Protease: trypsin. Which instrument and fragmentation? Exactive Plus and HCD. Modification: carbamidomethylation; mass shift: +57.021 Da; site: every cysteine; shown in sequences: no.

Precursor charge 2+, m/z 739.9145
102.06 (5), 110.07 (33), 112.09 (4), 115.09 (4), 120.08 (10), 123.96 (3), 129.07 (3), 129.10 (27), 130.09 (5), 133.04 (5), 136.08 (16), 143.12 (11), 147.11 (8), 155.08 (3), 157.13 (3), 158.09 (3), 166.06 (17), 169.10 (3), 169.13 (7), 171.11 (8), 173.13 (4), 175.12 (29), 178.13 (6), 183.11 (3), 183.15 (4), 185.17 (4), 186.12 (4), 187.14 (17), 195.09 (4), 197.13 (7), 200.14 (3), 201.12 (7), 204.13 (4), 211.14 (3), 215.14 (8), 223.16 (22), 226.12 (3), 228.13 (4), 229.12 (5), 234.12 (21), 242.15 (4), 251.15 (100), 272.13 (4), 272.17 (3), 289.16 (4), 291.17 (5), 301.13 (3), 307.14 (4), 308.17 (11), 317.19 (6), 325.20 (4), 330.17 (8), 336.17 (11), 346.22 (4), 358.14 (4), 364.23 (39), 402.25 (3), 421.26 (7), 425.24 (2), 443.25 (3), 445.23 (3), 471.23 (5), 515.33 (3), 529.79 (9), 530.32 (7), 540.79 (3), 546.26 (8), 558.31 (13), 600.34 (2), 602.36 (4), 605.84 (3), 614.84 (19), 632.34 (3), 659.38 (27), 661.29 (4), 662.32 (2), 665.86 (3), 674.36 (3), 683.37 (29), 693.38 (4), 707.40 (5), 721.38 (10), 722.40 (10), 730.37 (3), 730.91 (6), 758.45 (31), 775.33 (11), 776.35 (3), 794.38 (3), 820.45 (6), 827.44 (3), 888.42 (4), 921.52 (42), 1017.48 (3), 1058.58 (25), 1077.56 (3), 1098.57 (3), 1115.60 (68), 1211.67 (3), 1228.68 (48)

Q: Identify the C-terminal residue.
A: R (arginine).

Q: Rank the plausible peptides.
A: LHLGHYVGSLINR (confidence 99%)

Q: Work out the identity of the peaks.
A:
175.12: y_1
289.16: y_2
402.25: y_3
515.33: y_4
602.36: y_5
659.38: y_6
758.45: y_7
921.52: y_8
1058.58: y_9
529.79: y_9^2+
1115.60: y_10
1228.68: y_11
614.84: y_11^2+
683.37: y_12^2+
251.15: b_2
364.23: b_3
421.26: b_4
558.31: b_5
721.38: b_6
820.45: b_7
158.09: y_1-NH3
272.13: y_2-NH3
1098.57: y_10-NH3
605.84: y_11-H2O^2+
674.36: y_12-H2O^2+
346.22: b_3-H2O
223.16: a_2
530.32: a_5
693.38: a_6
730.91: parent-H2O^2+
143.12: LG-CO internal
171.11: LG internal
173.13: SL-CO internal
183.11: SL-H2O internal
195.09: GH internal
200.14: IN-CO internal
201.12: SL internal
228.13: IN internal
301.13: HY internal
308.17: HLG internal
445.23: HLGH internal
471.23: LGHY internal
110.07: H immonium
112.09: R-NH3 immonium
136.08: Y immonium